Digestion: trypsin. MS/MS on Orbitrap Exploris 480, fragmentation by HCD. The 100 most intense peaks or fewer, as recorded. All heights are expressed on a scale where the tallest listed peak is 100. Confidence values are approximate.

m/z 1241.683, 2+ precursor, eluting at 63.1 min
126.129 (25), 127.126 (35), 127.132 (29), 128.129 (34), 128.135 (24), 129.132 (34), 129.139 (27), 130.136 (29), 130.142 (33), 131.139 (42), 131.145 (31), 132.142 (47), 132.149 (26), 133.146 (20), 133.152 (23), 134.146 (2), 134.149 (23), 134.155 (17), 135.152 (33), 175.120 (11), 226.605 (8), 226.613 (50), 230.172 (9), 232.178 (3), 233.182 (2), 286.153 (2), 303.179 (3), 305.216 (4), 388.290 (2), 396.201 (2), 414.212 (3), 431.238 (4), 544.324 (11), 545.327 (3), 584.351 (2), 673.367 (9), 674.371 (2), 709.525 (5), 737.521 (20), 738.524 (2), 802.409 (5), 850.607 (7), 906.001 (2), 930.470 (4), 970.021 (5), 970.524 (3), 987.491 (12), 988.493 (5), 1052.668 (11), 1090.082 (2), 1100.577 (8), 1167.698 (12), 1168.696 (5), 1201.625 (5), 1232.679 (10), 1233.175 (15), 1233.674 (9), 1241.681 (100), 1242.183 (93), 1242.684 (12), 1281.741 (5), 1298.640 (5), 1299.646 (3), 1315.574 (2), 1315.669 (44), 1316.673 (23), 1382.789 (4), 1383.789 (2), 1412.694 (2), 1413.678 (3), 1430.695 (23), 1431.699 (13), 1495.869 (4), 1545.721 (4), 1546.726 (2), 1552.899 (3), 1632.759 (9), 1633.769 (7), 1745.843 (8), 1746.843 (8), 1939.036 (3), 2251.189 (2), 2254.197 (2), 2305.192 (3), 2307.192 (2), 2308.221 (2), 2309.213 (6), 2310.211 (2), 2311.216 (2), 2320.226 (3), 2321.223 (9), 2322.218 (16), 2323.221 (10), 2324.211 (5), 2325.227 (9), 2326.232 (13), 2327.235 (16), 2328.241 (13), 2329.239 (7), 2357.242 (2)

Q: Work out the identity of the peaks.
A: 1241.681 is parent++, 1242.183 is parent++ M+1, 132.142 is reporter ion, 1315.669 is y11, 131.139 is reporter ion, 127.126 is reporter ion, 128.129 is reporter ion, 129.132 is reporter ion, 135.152 is reporter ion, 130.142 is reporter ion, 131.145 is reporter ion, 127.132 is reporter ion, 130.136 is reporter ion, 129.139 is reporter ion, 132.149 is reporter ion, 126.129 is reporter ion, 128.135 is reporter ion, 134.149 is reporter ion, 133.152 is reporter ion, 1430.695 is y12, 1316.673 is y11 M+1, 133.146 is reporter ion, 737.521 is b1, 134.155 is reporter ion, 1233.175 is parent-H2O++ M+1, 1431.699 is y12 M+1, 987.491 is y8, 1167.698 is b5, 1242.684 is parent++ M+2, 544.324 is y4, 175.120 is y1, 1052.668 is b4, 1232.679 is parent-H2O++, 1632.759 is y14, 673.367 is y5, 1233.674 is parent-H2O++ M+2, 1746.843 is y15 M+1, 1745.843 is y15, 1100.577 is y9, 850.607 is b2, 1633.769 is y14 M+1, 709.525 is a1, 1168.696 is b5 M+1, 988.493 is y8 M+1, 1201.625 is y10, 1298.640 is y11-NH3, 970.021 is b12++, 1281.741 is b6, 802.409 is y6, 1495.869 is b8, 305.216 is intact tag, 431.238 is y3, 1545.721 is y13, 930.470 is y7, 1382.789 is b7, 303.179 is y2, 1552.899 is b9, 545.327 is y4 M+1, 1939.036 is b12, 1413.678 is y12-NH3, 414.212 is y3-NH3, 1299.646 is y11-NH3 M+1, 970.524 is b12++ M+1, 286.153 is y2-NH3, 738.524 is b1 M+1, 674.371 is y5 M+1, 1412.694 is y12-H2O, 1546.726 is y13 M+1, 134.146 is reporter ion, 1383.789 is b7 M+1

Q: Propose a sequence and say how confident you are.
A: (+304.21)-K(+304.21)LSDDNTIGQEEIQQR
Estimated confidence: confident, 99%

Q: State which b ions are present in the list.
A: b1, b2, b4, b5, b6, b7, b8, b9 and b12.

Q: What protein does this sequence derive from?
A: Spectrin alpha chain, non-erythrocytic 1 (Sptan1, P16546), residues 1829 to 1844.